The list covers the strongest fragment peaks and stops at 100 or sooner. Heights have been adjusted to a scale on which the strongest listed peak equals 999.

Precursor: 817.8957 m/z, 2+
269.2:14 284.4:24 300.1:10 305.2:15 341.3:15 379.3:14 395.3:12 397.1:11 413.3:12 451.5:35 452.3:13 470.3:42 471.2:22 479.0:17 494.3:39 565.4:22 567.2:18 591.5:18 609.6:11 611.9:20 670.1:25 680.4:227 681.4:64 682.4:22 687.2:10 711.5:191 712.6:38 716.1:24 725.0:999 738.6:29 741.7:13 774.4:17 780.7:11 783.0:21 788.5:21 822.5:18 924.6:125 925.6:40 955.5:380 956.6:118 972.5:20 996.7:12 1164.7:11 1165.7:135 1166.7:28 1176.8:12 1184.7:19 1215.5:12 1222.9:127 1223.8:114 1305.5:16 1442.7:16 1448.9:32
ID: ADPEGPLPFPYFER, 0.99
Modified residues: none; Formula: C78H107N17O22; Mass error: -0.5 ppm; Cleavages seen: 7 of 13; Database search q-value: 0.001; Measured neutral mass: 1633.777 Da
Assignments:
b3: 284.4
b4: 413.3
y3: 451.5
b5: 470.3
b7: 680.4
b7 13C: 681.4
y5: 711.5
y5 13C: 712.6
y12-H2O++: 716.1
y12++: 725.0
b9: 924.6
b9 13C: 925.6
y7: 955.5
y7 13C: 956.6
y9: 1165.7
b11: 1184.7
y10: 1222.9
y10 13C: 1223.8
y12: 1448.9

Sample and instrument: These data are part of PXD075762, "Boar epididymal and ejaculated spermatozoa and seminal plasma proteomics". Sample: Sus scrofa domesticus. The study characterises the proteomes of boar epididymal spermatozoa, ejaculated spermatozoa and seminal plasma to identify seminal plasma proteins bound to ejaculated sperm. Pooled samples from several boars were separated by SDS-PAGE into 20 gel bands each, and each band was analysed by nanoLC-MS/MS, in technical triplicate for the sperm samples. SDS protein extraction, SDS-PAGE (4-20%) cut into 20 bands, in-gel digestion, C18 zip-tip cleanup; nanoLC (PepMap C18 50 cm, 90 min gradient) on LTQ Orbitrap Velos, positive DDA top-20 CID. Peptides were produced with trypsin as the protease. Which instrument and fragmentation? LTQ Orbitrap Velos and CID. Expect fragment mass errors of up to 0.5 m/z.